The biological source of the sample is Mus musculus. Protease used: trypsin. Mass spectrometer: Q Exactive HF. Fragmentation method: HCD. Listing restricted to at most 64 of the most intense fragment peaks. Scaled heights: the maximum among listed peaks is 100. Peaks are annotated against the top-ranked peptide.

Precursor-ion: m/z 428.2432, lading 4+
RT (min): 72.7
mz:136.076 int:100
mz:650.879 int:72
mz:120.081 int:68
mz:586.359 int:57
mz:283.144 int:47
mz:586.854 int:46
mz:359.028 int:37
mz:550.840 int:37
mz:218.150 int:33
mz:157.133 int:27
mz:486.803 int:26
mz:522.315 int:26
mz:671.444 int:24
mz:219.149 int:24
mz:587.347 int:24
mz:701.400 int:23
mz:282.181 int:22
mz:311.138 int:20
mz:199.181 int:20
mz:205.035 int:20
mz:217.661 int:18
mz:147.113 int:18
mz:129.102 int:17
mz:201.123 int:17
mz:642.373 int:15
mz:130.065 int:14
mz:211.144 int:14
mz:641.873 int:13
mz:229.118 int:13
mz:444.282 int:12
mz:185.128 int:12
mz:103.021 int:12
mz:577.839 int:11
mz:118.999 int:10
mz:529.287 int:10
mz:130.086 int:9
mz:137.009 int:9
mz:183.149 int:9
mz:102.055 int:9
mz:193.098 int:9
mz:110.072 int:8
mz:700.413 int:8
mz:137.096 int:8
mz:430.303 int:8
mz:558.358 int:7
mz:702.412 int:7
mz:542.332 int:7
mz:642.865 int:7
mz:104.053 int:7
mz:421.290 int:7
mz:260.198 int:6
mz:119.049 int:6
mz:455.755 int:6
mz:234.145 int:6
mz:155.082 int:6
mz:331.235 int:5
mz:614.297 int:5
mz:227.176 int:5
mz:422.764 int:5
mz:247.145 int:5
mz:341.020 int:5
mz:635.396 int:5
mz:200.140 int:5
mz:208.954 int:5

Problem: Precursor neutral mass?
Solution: That works out to 1708.944 Da: (m/z − 1.00728) × 4.

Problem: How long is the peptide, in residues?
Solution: 15 residues in total.

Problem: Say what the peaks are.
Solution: 102.055 [Imm-E], 104.053 [Imm-M], 120.081 [Imm-F], 129.102 [y(1)-18], 130.086 [y(1)-17], 136.076 [Imm-Y], 147.113 [y(1)], 201.123 [internal VE-28], 219.149 [internal FV-28], 229.118 [internal VE], 247.145 [internal FV], 260.198 [y(2)], 283.144 [a(2)], 311.138 [b(2)], 421.290 [y(7)^2], 550.840 [y(10)^2], 577.839 [y(11)-17^2], 586.359 [y(11)^2], 641.873 [y(12)-18^2], 642.373 [y(12)-18^2 13C], 650.879 [y(12)^2], 700.413 [y(13)^2]

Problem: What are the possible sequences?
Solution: YFVEAGAMAVRRVLK (99%)

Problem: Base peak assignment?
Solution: The peak at m/z 136.076 is assigned to Imm-Y, which represents the immonium ion of tyrosine.

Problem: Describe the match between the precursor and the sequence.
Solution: Error -0.6 ppm vs. calculated m/z 428.2434.

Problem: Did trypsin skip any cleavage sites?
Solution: Uncut after R11 and R12; total 2.

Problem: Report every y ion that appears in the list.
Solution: y1, y2, y7, y10, y11, y12 and y13.